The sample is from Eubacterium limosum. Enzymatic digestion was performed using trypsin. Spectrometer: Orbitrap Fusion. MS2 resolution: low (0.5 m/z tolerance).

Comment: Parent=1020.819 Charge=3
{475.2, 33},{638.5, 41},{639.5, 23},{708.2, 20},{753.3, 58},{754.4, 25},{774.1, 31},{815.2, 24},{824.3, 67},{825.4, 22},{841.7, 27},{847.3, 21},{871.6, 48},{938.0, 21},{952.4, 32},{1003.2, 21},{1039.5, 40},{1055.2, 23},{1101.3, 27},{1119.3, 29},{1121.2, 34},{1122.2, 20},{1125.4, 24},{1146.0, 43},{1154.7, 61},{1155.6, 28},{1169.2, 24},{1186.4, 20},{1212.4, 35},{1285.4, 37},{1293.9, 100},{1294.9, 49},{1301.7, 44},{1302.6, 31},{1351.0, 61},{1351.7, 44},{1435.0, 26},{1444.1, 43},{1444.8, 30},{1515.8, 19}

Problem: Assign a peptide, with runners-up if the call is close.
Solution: GAVLC(cam)YGVPEKEEITIDFSQADYNWR - 0.99

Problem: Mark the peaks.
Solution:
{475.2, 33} y3,{638.5, 41} y4,{639.5, 23} ?,{708.2, 20} ?,{753.3, 58} y5,{754.4, 25} y5 isotope,{774.1, 31} ?,{815.2, 24} y13++ or b15-H2O++,{824.3, 67} y6,{825.4, 22} y6 isotope,{841.7, 27} ?,{847.3, 21} ?,{871.6, 48} b16-H2O++,{938.0, 21} b17++,{952.4, 32} y7,{1003.2, 21} ?,{1039.5, 40} y8,{1055.2, 23} b19++,{1101.3, 27} ?,{1119.3, 29} b20++,{1121.2, 34} y18++,{1122.2, 20} ?,{1125.4, 24} ?,{1146.0, 43} ?,{1154.7, 61} b21++,{1155.6, 28} ?,{1169.2, 24} ?,{1186.4, 20} y9,{1212.4, 35} b22++,{1285.4, 37} ?,{1293.9, 100} b23++,{1294.9, 49} ?,{1301.7, 44} y10,{1302.6, 31} y10 isotope,{1351.0, 61} b24++,{1351.7, 44} ?,{1435.0, 26} b25-H2O++ or b25-NH3++,{1444.1, 43} b25++,{1444.8, 30} ?,{1515.8, 19} y12

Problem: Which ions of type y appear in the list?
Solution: y3, y4, y5, y6, y7, y8, y9, y10, y12 and y18.

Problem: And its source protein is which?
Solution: Sorbitol dehydrogenase (B2M23_05465, A0AAC9W2J0), residues 255 to 280 (shared; other genes: 2).

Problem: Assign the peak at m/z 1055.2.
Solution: The annotation at m/z 1055.2 is b19++, which stands for the first 19 residues (GAVLCYGVPEKEEITIDFS), charge 2+.

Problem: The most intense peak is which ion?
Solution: The ion b23++ gives the peak at m/z 1293.9; it corresponds to the first 23 residues (GAVLCYGVPEKEEITIDFSQADY), charge 2+.